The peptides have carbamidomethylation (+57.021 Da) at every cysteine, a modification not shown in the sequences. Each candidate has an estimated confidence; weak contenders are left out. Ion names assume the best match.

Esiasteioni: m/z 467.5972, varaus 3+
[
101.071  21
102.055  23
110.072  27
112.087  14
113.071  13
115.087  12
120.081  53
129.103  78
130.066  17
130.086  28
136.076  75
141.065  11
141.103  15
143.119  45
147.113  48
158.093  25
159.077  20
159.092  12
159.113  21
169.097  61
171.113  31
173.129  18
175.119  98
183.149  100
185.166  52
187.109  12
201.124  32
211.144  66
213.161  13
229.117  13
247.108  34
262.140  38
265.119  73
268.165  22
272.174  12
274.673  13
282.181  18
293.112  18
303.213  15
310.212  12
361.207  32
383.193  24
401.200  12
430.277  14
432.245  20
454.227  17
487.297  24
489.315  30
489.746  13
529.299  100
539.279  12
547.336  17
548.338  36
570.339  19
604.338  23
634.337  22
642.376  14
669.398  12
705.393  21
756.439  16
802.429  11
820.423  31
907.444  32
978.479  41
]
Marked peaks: 175.119 -> y(1)+; 303.213 -> y(2)+; 489.315 -> y(4)+; 604.338 -> y(5)+; 705.393 -> y(6)+; 820.423 -> y(7)+; 907.444 -> y(8)+; 454.227 -> y(8)++; 978.479 -> y(9)+; 489.746 -> y(9)++; 539.279 -> y(10)++; 211.144 -> b(2)+; 158.093 -> y(1)-NH3+; 183.149 -> a(2)+; 310.212 -> int(PLV); 112.087 -> Imm-R-NH3
Suggested sequence: IPLVASDTDSVKR, probability 99%
Mods: none
Elemental formula: C60H105N17O21
Calculated monoisotopic mass: 1399.7671 Da
Error: +1.9 ppm
Intensity explained: 29%
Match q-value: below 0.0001
Residues the ladder does not order: I1-P2, S10-V11

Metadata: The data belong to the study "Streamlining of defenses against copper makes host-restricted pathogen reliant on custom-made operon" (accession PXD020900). Organism of origin: Bordetella bronchiseptica. The sample: material: cells; medium: Stainer-Scholte medium. Enzyme used for proteolysis: trypsin. These spectra were measured on Q Exactive.